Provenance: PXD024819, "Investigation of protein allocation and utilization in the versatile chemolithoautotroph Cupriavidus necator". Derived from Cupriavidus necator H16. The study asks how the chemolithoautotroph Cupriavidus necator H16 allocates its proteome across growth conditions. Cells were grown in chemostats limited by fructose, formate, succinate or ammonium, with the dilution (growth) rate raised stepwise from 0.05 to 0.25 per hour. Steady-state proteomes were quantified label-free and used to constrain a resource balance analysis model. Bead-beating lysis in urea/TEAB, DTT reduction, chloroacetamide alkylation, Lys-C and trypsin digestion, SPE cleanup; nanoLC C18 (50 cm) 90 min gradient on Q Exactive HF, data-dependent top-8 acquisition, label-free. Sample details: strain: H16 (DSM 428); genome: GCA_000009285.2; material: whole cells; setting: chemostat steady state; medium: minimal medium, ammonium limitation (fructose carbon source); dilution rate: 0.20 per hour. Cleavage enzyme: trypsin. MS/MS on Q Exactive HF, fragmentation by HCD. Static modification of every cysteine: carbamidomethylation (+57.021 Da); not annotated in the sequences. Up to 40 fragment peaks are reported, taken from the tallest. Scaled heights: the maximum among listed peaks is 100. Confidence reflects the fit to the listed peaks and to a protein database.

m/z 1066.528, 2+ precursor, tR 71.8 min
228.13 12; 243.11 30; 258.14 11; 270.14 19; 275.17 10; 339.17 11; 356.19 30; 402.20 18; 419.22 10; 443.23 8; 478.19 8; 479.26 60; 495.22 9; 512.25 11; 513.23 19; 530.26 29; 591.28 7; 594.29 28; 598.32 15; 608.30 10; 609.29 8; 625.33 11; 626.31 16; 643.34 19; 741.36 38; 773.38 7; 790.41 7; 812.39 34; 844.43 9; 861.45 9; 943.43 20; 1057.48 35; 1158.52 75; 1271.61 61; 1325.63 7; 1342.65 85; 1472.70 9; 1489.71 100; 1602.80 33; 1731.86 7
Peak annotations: int(LN) 228.13, int(NQ) 243.11, y_2-NH3+ 258.14, b_3-H2O+ 270.14, y_2+ 275.17, int(LNQ) 356.19, b_4+ 402.20, int(SLNQ) 443.23, y_4+ 479.26, b_5-H2O+ 512.25, b_5-NH3+ 513.23, b_5+ 530.26, y_5+ 594.29, b_6-H2O+ 625.33, b_6-NH3+ 626.31, b_6+ 643.34, y_6+ 741.36, b_7-NH3+ 773.38, b_7+ 790.41, y_7+ 812.39, b_8-NH3+ 844.43, b_8+ 861.45, y_8+ 943.43, y_9+ 1057.48, y_10+ 1158.52, y_11+ 1271.61, y_12-NH3+ 1325.63, y_12+ 1342.65, y_13-NH3+ 1472.70, y_13+ 1489.71, y_14+ 1602.80
Hits:
- SSLNQLFALTNMAFDGFQK: 99%
Modified residues: none
Intensity explained: 91%
Bonds covered: 13 of 18
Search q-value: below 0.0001
Protein match: Phasin (PHA-granule associated protein) (phaP3, Q0K9Q2)
Location: 15-33
Protein's organism: Cupriavidus necator
Observed mass: 2131.041 Da
Order not shown by the fragments: S1-N4, G16-F17, Q18-K19